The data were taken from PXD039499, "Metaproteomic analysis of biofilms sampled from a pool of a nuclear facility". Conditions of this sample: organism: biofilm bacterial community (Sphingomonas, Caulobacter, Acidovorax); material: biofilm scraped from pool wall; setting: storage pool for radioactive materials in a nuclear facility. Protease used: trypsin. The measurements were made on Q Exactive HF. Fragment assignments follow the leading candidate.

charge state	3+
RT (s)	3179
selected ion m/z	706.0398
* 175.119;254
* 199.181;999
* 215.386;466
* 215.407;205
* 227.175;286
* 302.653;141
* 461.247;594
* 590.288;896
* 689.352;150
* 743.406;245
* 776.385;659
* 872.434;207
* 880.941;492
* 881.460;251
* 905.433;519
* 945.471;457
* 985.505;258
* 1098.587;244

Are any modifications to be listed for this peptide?
No, none to report.

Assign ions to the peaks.
175.119: y1, 199.181: a2, 227.175: b2, 461.247: y5, 590.288: y6, 689.352: y7, 776.385: y8, 872.434: y17-NH3^2+, 880.941: y17^2+, 905.433: y9, 945.471: y18^2+, 985.505: b9, 1098.587: b10

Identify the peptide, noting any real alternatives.
LIEPGRGDFLLESVEGGATR
Confidence in the match: secure
Other contenders: none close

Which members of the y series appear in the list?
y1, y5, y6, y7, y8, y9, y17 and y18.

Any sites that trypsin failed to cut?
1 missed: after R6.